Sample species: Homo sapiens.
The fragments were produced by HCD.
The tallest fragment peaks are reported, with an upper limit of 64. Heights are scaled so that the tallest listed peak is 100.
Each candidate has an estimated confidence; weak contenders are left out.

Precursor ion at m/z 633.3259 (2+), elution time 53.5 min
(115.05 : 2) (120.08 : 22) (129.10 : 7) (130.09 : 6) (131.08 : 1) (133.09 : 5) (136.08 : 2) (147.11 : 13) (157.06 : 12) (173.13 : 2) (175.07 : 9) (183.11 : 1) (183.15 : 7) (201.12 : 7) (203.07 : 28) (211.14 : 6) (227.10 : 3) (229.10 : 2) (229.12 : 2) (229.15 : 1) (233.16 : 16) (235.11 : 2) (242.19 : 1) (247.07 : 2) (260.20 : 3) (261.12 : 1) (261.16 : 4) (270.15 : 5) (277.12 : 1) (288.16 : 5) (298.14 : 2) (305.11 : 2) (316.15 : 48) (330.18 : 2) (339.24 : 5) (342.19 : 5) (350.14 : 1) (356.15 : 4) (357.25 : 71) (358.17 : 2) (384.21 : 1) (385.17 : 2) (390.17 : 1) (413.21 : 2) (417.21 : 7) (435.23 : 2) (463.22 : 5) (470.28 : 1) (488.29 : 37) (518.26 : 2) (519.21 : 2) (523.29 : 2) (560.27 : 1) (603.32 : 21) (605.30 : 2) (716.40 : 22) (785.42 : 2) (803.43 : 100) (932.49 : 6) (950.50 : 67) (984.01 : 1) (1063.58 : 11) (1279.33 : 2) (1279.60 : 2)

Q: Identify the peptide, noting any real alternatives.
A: SDLFSLDMPLK (99%)

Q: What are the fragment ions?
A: 803.43 (y7), 357.25 (y3), 950.50 (y8), 316.15 (b3), 488.29 (y4), 203.07 (b2), 120.08 (Imm-F), 716.40 (y6), 603.32 (y5), 233.16 (int. LF-CO), 147.11 (y1), 1063.58 (y9), 175.07 (a2), 183.15 (int. PL-CO), 201.12 (int. SL), 129.10 (y1-H2O), 211.14 (int. PL), 932.49 (y8-H2O), 130.09 (y1-NH3), 463.22 (b4), 339.24 (y3-H2O), 288.16 (a3), 342.19 (int. MPL), 261.16 (int. LF), 260.20 (y2), 298.14 (b3-H2O), 235.11 (int. FS), 247.07 (int. DM), 785.42 (y7-H2O), 435.23 (a4), 229.10 (int. MP), 229.12 (int. DL), 173.13 (int. SL-CO), 523.29 (y9-H2O 2+), 470.28 (y4-H2O), 183.11 (int. SL-H2O), 242.19 (y2-H2O)

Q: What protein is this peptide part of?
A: Transmembrane protein 266 (TMEM266, Q2M3C6), residues 358 to 368.